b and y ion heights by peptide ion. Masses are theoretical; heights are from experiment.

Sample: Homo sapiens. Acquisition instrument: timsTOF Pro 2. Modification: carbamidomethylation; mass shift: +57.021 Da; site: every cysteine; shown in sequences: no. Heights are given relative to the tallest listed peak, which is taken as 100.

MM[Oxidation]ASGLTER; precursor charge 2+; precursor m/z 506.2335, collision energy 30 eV
279.083 8 b2, 304.162 15 y2, 350.120 7 b3
405.209 38 y3, 437.152 9 b4, 494.174 24 b5
518.293 21 y4, 575.315 73 y5, 662.347 100 y6
733.384 73 y7, 880.419 14 y8

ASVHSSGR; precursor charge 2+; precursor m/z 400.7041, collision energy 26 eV
319.172 22 y3, 395.204 47 b4, 406.204 100 y4
482.236 17 b5, 543.263 86 y5, 642.332 29 y6
729.364 6 y7

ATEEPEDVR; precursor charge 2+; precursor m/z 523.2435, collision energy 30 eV
274.187 40 y2, 302.135 3 b3, 389.214 18 y3
431.177 20 b4, 518.257 12 y4, 528.230 10 b5
615.310 100 y5, 744.352 38 y6, 873.395 21 y7
974.443 3 y8

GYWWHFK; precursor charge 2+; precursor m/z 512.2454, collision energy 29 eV
294.181 41 y2, 407.171 84 b3, 431.240 88 y3
617.319 100 y4, 730.310 8 b5, 803.399 94 y5

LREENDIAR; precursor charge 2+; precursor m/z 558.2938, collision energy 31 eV
270.192 26 b2, 359.240 61 y3, 474.267 29 y4
528.278 18 b4, 588.310 53 y5, 642.321 29 b5
717.353 27 y6, 757.348 100 b6, 846.395 38 y7
870.432 39 b7, 941.469 49 b8

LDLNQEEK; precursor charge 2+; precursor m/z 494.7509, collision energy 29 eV
229.118 31 b2, 276.155 54 y2, 342.202 26 b3
405.198 21 y3, 533.257 8 y4, 584.304 18 b5
647.299 61 y5, 760.384 19 y6, 842.389 11 b7
875.411 100 y7

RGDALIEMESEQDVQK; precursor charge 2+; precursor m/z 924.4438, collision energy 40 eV
275.171 48 y2, 329.157 98 b3, 513.278 38 b5
617.325 100 y5, 626.362 20 b6, 746.368 71 y6
755.405 18 b7, 833.400 43 y7, 886.445 39 b8
962.443 39 y8, 1015.488 48 b9, 1102.520 61 b10
1231.562 39 b11